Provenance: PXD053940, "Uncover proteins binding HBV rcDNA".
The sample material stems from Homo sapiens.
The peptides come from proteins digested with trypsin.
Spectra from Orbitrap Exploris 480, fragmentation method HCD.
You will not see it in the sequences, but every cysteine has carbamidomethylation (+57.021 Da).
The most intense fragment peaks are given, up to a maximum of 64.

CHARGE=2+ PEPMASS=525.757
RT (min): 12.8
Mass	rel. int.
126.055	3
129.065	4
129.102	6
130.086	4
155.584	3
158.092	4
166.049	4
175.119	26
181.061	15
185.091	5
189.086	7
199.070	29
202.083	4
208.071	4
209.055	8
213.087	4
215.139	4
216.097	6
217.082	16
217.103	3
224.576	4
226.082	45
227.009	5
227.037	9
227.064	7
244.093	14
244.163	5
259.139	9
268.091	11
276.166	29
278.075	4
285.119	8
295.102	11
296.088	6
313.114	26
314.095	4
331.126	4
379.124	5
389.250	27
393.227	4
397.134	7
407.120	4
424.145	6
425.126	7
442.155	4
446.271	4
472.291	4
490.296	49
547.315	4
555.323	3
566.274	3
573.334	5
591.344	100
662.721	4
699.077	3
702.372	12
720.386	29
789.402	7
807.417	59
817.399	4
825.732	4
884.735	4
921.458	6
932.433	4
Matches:
* ENSETTLTR - 0.99
Modifications: none
Elemental formula: C41H71N13O19
Calculated monoisotopic mass: 1049.4989 Da
Explained intensity: 73%
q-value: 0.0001
From protein: Ladinin-1 (LAD1, O00515)
Residues: 383-391
Protein's organism: Homo sapiens
Observed mass: 1049.499 Da
Residues the ladder does not order: none
Explained peaks:
- 175.119: y1
- 276.166: y2
- 389.250: y3
- 490.296: y4
- 591.344: y5
- 720.386: y6
- 807.417: y7
- 921.458: y8
- 244.093: b2
- 331.126: b3
- 158.092: y1-NH3
- 259.139: y2-NH3
- 472.291: y4-H2O
- 573.334: y5-H2O
- 702.372: y6-H2O
- 789.402: y7-H2O
- 226.082: b2-H2O
- 227.064: b2-NH3
- 313.114: b3-H2O
- 314.095: b3-NH3
- 442.155: b4-H2O
- 216.097: a2
- 189.086: int(SE-CO)
- 199.070: int(SE-H2O)
- 202.083: int(NS)
- 215.139: int(TL)
- 217.082: int(SE)